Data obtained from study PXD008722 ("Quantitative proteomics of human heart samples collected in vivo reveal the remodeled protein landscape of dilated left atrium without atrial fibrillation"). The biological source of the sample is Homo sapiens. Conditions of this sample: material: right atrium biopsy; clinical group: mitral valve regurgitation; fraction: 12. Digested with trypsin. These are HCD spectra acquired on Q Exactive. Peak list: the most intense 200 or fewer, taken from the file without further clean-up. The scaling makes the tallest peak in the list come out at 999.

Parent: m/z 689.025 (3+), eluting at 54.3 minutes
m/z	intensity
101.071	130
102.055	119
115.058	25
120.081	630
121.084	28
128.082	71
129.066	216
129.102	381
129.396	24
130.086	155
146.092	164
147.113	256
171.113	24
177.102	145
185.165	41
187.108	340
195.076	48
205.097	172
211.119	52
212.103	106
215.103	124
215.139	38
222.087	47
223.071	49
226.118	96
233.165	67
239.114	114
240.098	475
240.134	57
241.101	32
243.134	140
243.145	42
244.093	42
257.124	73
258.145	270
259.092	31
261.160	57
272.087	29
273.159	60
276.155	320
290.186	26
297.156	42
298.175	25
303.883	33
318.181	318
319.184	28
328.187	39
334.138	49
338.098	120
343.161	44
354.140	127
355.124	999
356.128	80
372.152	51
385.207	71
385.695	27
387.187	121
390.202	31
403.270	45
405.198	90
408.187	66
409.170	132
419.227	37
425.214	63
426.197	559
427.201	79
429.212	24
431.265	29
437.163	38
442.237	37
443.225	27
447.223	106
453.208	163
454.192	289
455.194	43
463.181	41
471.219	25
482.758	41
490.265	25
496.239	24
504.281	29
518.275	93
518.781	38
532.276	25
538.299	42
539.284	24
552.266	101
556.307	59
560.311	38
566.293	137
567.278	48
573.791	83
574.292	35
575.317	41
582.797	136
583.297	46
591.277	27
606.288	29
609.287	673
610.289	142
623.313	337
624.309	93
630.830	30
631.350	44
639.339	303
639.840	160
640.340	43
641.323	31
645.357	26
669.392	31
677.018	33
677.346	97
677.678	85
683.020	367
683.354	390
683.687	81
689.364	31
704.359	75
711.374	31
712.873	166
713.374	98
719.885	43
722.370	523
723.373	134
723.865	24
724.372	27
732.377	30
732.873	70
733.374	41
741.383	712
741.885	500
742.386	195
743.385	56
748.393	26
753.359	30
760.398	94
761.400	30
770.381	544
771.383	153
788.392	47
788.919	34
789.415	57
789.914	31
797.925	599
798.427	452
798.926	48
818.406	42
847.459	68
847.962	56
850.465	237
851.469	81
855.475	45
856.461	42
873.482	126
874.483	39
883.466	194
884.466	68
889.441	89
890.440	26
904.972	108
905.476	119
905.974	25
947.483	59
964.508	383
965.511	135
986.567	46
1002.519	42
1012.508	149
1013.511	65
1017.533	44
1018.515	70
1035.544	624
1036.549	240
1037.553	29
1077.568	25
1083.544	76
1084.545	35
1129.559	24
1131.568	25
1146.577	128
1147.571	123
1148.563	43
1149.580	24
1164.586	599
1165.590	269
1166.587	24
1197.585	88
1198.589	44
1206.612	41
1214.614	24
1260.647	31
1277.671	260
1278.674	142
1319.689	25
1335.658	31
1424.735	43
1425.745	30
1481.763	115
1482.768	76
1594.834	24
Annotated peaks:
m/z 355.124: b3-NH3
m/z 741.383: y13(2+)
m/z 609.287: y5
m/z 120.081: immonium F
m/z 1035.544: y9
m/z 1164.586: y10
m/z 797.925: y14(2+)
m/z 770.381: b7-H2O
m/z 722.370: y6
m/z 741.885: y13(2+) iso1
m/z 240.098: b2-NH3
m/z 798.427: y14(2+) iso1
m/z 683.354: precursor-H2O(3+) iso1
m/z 964.508: y8
m/z 129.102: y1-H2O
m/z 683.020: precursor-H2O(3+)
m/z 187.108: int. DV-CO
m/z 623.313: b6-H2O
m/z 276.155: y2
m/z 318.181: int. LGF
m/z 639.339: y11(2+)
m/z 454.192: b4-NH3
m/z 258.145: y2-H2O
m/z 1165.590: y10 iso1
m/z 1277.671: y11
m/z 147.113: y1
m/z 1036.549: y9 iso1
m/z 850.465: y7
m/z 742.386: y13(2+) iso2
m/z 883.466: b8-H2O
m/z 205.097: int. GF
m/z 712.873: y12(2+)
m/z 453.208: b4-H2O
m/z 639.840: y11(2+) iso1
m/z 130.086: y1-NH3
m/z 771.383: b7-H2O iso1
m/z 1012.508: b9-H2O
m/z 177.102: int. GF-CO
m/z 1278.674: y11 iso1
m/z 610.289: y5 iso1
m/z 243.134: int. LE
m/z 566.293: b5-H2O
m/z 582.797: y10(2+)
m/z 965.511: y8 iso1
m/z 723.373: y6 iso1
m/z 101.071: a1
m/z 1146.577: y10-H2O
m/z 354.140: b3-H2O
m/z 215.103: int. DV
m/z 1147.571: y10-H2O iso1
m/z 387.187: y3-H2O
m/z 905.476: y16(2+) iso1
m/z 102.055: immonium E
m/z 1481.763: y13
m/z 239.114: b2-H2O
m/z 904.972: y16(2+)
m/z 447.223: int. GFLE
m/z 552.266: y4
m/z 713.374: y12(2+) iso1
m/z 760.398: a7
m/z 518.275: y9(2+)
m/z 405.198: y3
m/z 1197.585: b11-H2O
m/z 573.791: y10-H2O(2+)
m/z 683.687: precursor-H2O(3+) iso2
m/z 851.469: y7 iso1
m/z 356.128: b3-NH3 iso1
m/z 1482.768: y13 iso1
m/z 1083.544: b10-H2O
m/z 704.359: y6-H2O
m/z 257.124: b2
m/z 385.207: int. DVLG
m/z 732.873: y13-NH3(2+)
m/z 1018.515: y9-NH3
m/z 847.459: y15(2+)
m/z 884.466: b8-H2O iso1
m/z 233.165: int. FL-CO
m/z 1013.511: b9-H2O iso1
m/z 947.483: y8-NH3
m/z 261.160: int. FL
m/z 789.415: y14-NH3(2+)
m/z 847.962: y15(2+) iso1
m/z 372.152: b3
m/z 334.138: int. GFE
m/z 798.926: y14(2+) iso2
m/z 567.278: b5-NH3
m/z 788.392: b7
m/z 583.297: y10(2+) iso1
m/z 1017.533: y9-H2O
m/z 1198.589: b11-H2O iso1
m/z 343.161: int. QDV
m/z 455.194: b4-NH3 iso1
m/z 640.340: y11(2+) iso2
m/z 719.885: b13-H2O(2+)
m/z 1424.735: y12
m/z 243.145: int. NK
m/z 244.093: int. QD
m/z 463.181: int. GFEE
m/z 733.374: y13-NH3(2+) iso1
m/z 482.758: y8(2+)
m/z 328.187: int. DVL
m/z 518.781: y9(2+) iso1
m/z 215.139: int. LE-CO
m/z 574.292: y10-H2O(2+) iso1
m/z 1084.545: b10-H2O iso1
m/z 788.919: y14-H2O(2+)
m/z 241.101: b2-NH3 iso1
m/z 259.092: int. EE
m/z 789.914: y14-NH3(2+) iso1
m/z 641.323: b6
m/z 1260.647: y11-NH3
m/z 390.202: int. FLE
m/z 1425.745: y12 iso1
m/z 732.377: y13-H2O(2+)
m/z 630.830: y11-NH3(2+)
m/z 761.400: a7 iso1
m/z 1037.553: y9 iso2
m/z 431.265: int. LGFL
m/z 121.084: immonium F iso1
m/z 319.184: int. LGF iso1
m/z 591.277: y5-H2O
m/z 724.372: y6 iso2
m/z 443.225: a4
m/z 748.393: b14-H2O(2+)
m/z 471.219: b4
m/z 905.974: y16(2+) iso2
m/z 171.113: int. LG
m/z 1594.834: y14
m/z 1166.587: y10 iso2
First choice: QQDVLGFLEANKIGFEEK
Probability correct: 99%
Also possible: none found
Calculated monoisotopic mass: 2064.0528 Da | Cleavages seen: 16 of 17 | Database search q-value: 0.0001 | Protein match: Adapter SH3BGRL (SH3BGRL, O75368) | Residues: 20-37 | Observed mass: 2064.053 Da